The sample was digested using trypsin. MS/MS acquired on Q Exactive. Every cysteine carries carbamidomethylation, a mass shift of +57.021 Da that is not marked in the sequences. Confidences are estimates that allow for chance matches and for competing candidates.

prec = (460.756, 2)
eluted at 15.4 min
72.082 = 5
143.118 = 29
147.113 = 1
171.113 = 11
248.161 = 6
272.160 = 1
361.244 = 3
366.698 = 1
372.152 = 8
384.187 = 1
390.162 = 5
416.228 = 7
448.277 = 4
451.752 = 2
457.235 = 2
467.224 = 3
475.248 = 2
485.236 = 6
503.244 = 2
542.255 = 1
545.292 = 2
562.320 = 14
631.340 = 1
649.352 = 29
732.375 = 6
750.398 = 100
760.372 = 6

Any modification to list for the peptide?
No, there is none to report.

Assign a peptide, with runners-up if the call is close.
AVTSNSITK (confidence 0.99)

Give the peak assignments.
ion	m/z
V immonium	72.082
a2	143.118
y1	147.113
b2	171.113
y2	248.161
b3	272.160
y3	361.244
y7-H2O 2+	366.698
internal-TSNS	390.162
y8-H2O 2+	416.228
y4	448.277
parent-H2O 2+	451.752
b6-H2O	542.255
y5-NH3	545.292
y5	562.320
y6-H2O	631.340
y6	649.352
y7	750.398

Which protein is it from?
Hypothetical secreted protein (CMN_00874, A0AAI9EJT8), residues 85 to 93.

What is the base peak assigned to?
Assignment for m/z 750.398: y7, i.e. the last 7 residues (TSNSITK), charge 1+.